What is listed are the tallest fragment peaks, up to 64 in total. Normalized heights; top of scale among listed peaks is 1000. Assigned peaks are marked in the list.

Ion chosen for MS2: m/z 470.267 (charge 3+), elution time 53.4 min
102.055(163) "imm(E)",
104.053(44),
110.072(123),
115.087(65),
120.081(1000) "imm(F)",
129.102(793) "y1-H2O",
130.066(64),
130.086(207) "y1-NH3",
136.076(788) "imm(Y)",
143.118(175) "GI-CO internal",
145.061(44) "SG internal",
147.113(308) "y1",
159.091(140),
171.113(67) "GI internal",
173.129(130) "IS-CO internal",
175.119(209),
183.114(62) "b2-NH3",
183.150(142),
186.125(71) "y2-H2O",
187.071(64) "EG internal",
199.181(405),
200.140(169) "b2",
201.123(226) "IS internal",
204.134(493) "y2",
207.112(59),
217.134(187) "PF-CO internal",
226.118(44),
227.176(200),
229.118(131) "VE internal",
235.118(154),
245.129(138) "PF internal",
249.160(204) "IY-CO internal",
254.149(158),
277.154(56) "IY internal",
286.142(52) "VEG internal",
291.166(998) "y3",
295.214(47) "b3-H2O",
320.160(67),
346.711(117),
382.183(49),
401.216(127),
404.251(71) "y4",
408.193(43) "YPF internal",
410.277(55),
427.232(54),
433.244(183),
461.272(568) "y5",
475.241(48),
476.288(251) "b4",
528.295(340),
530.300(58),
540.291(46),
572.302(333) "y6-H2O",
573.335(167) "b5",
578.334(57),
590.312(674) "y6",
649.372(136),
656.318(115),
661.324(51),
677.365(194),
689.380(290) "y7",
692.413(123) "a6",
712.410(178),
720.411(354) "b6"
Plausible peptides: {"AKIYPFVEGISGK": 0.99}
Modifications: none | Source protein: Chloride intracellular channel (DPMN_043868, A0A9D4D3I0) | Measured neutral mass: 1407.779 Da

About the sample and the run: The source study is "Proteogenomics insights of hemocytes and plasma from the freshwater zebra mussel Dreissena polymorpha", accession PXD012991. The sample derives from Dreissena polymorpha. Digest: trypsin. MS/MS acquired on Q Exactive.